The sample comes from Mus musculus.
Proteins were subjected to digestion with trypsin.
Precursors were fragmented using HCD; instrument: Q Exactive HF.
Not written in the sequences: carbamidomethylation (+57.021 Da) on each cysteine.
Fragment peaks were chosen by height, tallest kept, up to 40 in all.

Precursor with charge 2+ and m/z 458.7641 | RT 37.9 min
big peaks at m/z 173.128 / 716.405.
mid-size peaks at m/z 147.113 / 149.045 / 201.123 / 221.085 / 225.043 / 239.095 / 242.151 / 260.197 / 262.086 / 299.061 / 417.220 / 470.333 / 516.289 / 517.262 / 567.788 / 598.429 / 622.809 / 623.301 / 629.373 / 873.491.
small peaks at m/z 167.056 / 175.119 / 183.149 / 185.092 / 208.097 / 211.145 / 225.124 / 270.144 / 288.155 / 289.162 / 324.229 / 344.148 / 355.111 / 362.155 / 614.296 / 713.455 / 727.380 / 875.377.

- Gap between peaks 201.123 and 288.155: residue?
  The spacing comes out at 87.032. That corresponds to serine (S), residue mass 87.032.

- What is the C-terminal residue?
  Arginine [R].

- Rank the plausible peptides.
  SISLVQGGR
Certainty: 0.99

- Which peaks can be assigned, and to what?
  y(1) 175.12
y(3) 289.16
y(4) 417.22
y(5) 516.29
y(6) 629.37
y(7) 716.41
b(2) 201.12
b(3) 288.16
b(3)-H2O 270.14
a(2) 173.13

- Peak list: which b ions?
  b2 and b3.

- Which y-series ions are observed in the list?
  y1, y3, y4, y5, y6 and y7.

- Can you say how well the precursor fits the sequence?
  From the calculated m/z, 458.7642, an error of -0.1 ppm follows.